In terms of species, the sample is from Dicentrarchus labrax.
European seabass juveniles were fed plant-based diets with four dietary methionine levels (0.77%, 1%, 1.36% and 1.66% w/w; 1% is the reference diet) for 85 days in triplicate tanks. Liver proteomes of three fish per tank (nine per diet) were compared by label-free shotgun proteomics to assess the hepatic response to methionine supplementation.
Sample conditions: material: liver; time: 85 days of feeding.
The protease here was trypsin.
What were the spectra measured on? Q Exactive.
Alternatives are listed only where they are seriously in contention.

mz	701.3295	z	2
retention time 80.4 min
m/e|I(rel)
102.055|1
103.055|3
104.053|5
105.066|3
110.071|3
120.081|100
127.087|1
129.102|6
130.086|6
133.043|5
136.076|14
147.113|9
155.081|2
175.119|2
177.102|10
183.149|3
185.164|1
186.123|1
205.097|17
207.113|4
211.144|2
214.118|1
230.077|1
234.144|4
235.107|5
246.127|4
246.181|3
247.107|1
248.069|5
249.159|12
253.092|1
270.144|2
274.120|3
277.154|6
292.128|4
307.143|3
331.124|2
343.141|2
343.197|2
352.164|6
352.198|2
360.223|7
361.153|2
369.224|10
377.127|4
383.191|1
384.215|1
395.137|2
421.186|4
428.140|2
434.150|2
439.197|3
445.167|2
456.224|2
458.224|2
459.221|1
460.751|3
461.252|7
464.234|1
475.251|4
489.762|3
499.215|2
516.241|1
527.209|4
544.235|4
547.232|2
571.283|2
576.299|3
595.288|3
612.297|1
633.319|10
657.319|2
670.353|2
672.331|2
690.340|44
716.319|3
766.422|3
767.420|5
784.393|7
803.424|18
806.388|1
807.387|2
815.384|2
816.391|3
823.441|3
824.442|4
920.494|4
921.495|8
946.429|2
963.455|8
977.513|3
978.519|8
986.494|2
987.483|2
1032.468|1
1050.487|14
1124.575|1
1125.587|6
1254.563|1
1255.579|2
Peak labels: 120.081 -> immonium F; 129.102 -> y1-H2O; 130.086 -> y1-NH3; 133.043 -> immonium C(cam); 147.113 -> y1; 177.102 -> a2; 186.123 -> NV-CO internal; 205.097 -> b2; 207.113 -> FS-CO internal; 214.118 -> NV internal; 230.077 -> DN internal; 235.107 -> FS internal; 246.127 -> C[Carbamidomethyl]L-CO internal; 246.181 -> y2; 248.069 -> SC[Carbamidomethyl] internal; 274.120 -> C[Carbamidomethyl]L internal; 292.128 -> GFS internal; 331.124 -> TDN internal; 343.141 -> SC[Carbamidomethyl]L-H2O internal; 343.197 -> y3-NH3; 352.164 -> b3; 360.223 -> y3; 361.153 -> SC[Carbamidomethyl]L internal; 377.127 -> FSC[Carbamidomethyl]-H2O internal; 395.137 -> FSC[Carbamidomethyl] internal; 421.186 -> b4-H2O; 439.197 -> b4; 458.224 -> y4-NH3; 475.251 -> y4; 576.299 -> y5; 633.319 -> y6; 672.331 -> y7-H2O; 690.340 -> y7; 803.424 -> y8; 946.429 -> y9-NH3; 963.455 -> y9; 1032.468 -> y10-H2O; 1050.487 -> y10
Plausible peptides: {"FGFSC[Carbamidomethyl]LGGTDNVK": "confident, 99%"}
Elemental formula: C61H92N16O20S
Precursor error: +3.6 ppm
Backbone bonds with an ion: 11 of 12
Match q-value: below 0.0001
Source protein: Prostaglandin E synthase 3 (LOC127376792, A0A8P4G2U4)
Protein positions: 36-48
Organism: Dicentrarchus labrax
Order taken from the database: F1-G2
Probable co-eluting peptide: YLFGPGPSNVPPR (2+), giving 175.119 -> y1; 277.154 -> b2; 369.224 -> y3; 766.422 -> y7; 823.441 -> y8; 920.494 -> y9; 977.513 -> y10; 1124.575 -> y11